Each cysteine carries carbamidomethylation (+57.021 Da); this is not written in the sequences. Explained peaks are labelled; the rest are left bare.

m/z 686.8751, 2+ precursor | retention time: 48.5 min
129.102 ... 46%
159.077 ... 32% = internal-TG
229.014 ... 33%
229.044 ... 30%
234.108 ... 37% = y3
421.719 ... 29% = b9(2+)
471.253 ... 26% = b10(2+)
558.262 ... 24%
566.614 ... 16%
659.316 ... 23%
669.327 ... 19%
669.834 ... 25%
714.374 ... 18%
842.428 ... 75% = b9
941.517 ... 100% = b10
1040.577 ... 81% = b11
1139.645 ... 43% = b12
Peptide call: KAIADTGANVVVTGG
Assignment confidence: very likely
Alternatives: none found
Theoretical neutral mass: 1371.7358 Da; Matched intensity: 65%; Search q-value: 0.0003; From protein: T-complex protein 1 subunit theta (CCT8, P50990); Position in protein: 281-295; Species: Homo sapiens

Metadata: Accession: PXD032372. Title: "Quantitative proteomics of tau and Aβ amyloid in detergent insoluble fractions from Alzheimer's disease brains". Source organism: Homo sapiens. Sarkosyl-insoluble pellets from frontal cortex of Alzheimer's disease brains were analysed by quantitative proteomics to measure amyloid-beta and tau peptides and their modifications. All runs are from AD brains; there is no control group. Conditions of this sample: material: frontal cortex; clinical group: Alzheimer's disease. Digest: Lys-N. Acquired on Orbitrap Eclipse with HCD.